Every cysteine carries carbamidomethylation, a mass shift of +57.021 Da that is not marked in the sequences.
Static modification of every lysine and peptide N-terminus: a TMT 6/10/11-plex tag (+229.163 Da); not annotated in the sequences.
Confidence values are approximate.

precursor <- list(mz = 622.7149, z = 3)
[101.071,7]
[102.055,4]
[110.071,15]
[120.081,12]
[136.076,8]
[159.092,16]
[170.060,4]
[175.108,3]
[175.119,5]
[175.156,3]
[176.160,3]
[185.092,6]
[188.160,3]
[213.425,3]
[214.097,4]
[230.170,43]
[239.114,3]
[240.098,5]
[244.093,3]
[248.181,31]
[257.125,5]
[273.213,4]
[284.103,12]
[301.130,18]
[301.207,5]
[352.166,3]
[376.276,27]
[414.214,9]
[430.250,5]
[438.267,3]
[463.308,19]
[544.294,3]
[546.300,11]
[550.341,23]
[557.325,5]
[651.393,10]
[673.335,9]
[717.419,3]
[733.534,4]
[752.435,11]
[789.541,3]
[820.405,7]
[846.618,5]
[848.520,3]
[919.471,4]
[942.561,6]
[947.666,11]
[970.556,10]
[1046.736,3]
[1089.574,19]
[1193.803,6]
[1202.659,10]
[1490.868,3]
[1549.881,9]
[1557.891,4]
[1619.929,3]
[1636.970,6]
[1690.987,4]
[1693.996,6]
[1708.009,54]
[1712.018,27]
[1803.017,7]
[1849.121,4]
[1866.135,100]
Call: AENEFVTLKK
Probability correct: 0.75
Other possibilities: AENEFVTIKK [0.25]
These differ only by I and L, which have the same mass.
Peaks accounted for for the first candidate:
| m/z | ion |
|---|---|
| 1866.135 | precursor |
| 230.170 | cleaved tag |
| 376.276 | y1 |
| 120.081 | immonium F |
| 947.666 | y4 |
| 673.335 | b4 |
| 820.405 | b5 |
| 1193.803 | y6 |
| 301.207 | b1 |
| 846.618 | y3 |
| 430.250 | b2 |
| 273.213 | a1 |
| 102.055 | immonium E |
| 733.534 | y2 |
| 919.471 | b6 |
| 1046.736 | y5 |
| 544.294 | b3 |
| 1490.868 | b9 |

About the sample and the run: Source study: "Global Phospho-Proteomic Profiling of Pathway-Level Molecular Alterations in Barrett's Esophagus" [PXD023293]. Sample: Homo sapiens. The digesting enzyme was trypsin. Measured on Q Exactive HF-X. Multiply charged fragments may be listed at their singly charged m/z, since the data were charge-deconvoluted.